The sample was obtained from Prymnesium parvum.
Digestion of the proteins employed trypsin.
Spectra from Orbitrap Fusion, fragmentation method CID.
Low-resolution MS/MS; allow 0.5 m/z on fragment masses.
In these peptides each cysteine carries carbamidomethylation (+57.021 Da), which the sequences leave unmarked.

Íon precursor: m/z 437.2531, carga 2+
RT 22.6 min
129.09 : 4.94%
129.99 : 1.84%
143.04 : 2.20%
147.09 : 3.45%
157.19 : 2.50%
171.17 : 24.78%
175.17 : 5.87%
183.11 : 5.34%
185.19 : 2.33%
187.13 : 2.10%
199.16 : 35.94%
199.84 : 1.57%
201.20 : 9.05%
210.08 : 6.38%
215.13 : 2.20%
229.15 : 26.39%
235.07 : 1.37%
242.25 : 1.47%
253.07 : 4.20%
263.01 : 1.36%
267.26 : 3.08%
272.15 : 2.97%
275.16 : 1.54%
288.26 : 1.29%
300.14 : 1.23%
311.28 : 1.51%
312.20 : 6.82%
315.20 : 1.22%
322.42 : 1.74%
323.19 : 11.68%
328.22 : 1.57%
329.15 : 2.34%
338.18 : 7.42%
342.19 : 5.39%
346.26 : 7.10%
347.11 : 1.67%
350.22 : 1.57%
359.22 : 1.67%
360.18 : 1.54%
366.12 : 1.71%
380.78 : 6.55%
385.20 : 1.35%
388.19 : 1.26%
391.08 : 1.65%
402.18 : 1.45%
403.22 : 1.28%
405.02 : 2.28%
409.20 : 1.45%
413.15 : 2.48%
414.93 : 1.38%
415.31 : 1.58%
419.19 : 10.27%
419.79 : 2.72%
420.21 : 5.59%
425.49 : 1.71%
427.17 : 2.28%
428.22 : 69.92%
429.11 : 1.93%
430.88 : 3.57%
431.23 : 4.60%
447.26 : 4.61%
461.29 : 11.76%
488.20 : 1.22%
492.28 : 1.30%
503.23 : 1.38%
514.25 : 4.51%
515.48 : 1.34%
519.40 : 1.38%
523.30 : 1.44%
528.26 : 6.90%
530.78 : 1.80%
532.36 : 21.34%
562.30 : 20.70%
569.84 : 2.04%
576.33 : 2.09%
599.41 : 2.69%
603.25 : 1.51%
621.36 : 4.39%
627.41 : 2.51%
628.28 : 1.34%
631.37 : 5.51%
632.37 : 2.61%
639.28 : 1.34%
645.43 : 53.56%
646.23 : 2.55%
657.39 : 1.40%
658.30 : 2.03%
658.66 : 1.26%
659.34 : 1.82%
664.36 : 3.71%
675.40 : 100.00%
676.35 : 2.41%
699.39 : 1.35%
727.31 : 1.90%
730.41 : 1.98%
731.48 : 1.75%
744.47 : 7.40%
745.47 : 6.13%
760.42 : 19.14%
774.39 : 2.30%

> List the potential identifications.
IDLADAKK - 99%

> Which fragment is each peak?
428.22,precursor-H2O++
645.43,y6
229.15,b2
532.36,y5
760.42,y7
461.29,y4
323.19,y6++
201.20,a2
346.26,y3
528.26,b5
342.19,b3
129.09,y1-H2O
514.25,y5-H2O
147.09,y1
599.41,b6
627.41,y6-H2O
628.28,y6-H2O M+1

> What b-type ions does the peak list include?
b2, b3, b5 and b6.

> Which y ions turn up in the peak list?
y1, y3, y4, y5, y6 and y7.

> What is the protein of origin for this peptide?
Uncharacterized protein (AB1Y20_011272, A0AB34INT6), residues 120 to 127.

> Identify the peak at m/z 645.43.
The ion observed at m/z 645.43 is y6. It represents the last 6 residues (LADAKK), charge 1+.